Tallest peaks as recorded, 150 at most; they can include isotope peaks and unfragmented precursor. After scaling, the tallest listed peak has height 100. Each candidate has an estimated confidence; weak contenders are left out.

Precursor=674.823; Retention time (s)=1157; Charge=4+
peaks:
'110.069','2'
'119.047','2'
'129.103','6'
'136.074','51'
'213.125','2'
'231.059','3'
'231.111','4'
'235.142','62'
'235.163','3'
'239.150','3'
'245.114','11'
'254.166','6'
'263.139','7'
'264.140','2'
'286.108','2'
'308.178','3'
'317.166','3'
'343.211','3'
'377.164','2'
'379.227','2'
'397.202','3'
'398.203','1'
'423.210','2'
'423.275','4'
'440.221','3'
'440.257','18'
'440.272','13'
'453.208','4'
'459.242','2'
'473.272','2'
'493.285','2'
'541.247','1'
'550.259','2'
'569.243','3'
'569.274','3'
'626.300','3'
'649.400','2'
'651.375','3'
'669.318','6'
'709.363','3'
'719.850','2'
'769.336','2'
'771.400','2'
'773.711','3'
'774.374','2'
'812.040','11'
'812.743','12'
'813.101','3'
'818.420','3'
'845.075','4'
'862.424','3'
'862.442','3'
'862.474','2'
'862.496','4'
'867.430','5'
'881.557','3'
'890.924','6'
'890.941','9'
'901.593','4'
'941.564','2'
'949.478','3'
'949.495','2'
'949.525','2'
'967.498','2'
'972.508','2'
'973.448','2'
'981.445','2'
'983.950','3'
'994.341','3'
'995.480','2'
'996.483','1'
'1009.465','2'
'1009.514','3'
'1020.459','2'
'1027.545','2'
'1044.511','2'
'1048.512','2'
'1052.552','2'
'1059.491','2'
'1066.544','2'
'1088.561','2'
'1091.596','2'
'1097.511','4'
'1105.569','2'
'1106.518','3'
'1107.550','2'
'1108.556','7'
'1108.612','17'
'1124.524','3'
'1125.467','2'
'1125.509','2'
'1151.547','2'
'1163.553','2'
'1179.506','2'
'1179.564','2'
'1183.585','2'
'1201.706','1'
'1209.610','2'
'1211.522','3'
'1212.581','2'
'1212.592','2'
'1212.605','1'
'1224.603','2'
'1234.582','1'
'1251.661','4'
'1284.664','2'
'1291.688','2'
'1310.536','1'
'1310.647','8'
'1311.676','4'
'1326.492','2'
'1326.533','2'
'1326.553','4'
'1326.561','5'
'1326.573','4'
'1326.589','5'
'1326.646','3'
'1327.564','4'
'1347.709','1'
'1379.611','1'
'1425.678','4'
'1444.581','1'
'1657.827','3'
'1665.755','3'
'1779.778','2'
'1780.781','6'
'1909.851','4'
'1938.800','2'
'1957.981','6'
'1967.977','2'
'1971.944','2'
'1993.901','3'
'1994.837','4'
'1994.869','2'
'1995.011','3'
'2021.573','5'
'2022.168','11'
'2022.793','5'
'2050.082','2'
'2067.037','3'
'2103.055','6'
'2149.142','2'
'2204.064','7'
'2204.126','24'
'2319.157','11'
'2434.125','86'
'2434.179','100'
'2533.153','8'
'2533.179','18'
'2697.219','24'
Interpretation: YVDDTQFVRFDSDAASPRGEPRAP 90%
Chemical formula: C117H174N34O40; Matched intensity: 41%; From protein: HLA class I histocompatibility antigen, C alpha chain (HLA-C, P10321); Taxon: Homo sapiens
Fragment assignments: 136.074 -> Y immonium, 231.059 -> internal DD, 235.142 -> a2, 254.166 -> internal PR, 263.139 -> b2, 264.140 -> b2 iso1, 343.211 -> y3, 440.221 -> internal PRGE, 440.257 -> y4, 773.711 -> y21^3, 812.040 -> y22^3, 845.075 -> y23^3, 862.442 -> y8-17, 949.478 -> y9-17, 1091.596 -> y11-17, 1106.518 -> b9-18, 1107.550 -> b9-17, 1108.612 -> y11, 1124.524 -> b9, 1125.509 -> b9 iso1, 1151.547 -> y21-17^2, 1310.647 -> y13, 1425.678 -> y14, 1957.981 -> y18-17, 2103.055 -> y19, 2204.064 -> y20, 2319.157 -> y21, 2434.125 -> y22, 2533.179 -> y23

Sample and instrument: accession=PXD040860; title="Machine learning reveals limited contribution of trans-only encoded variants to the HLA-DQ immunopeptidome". Sample source (organism): Homo sapiens. Experimental condition: run type: fraction series; strain: IHW09031; material: HLA-homozygous B lymphoblastoid cells; medium: RPMI with 15% fetal bovine serum and sodium pyruvate; extract: HLA-DQ-bound peptides (SPVL3 antibody affinity eluate); fraction: RP-HPLC fraction 21. A protease was not used on the sample before the peptides were measured. Acquisition instrument: TripleTOF 5600.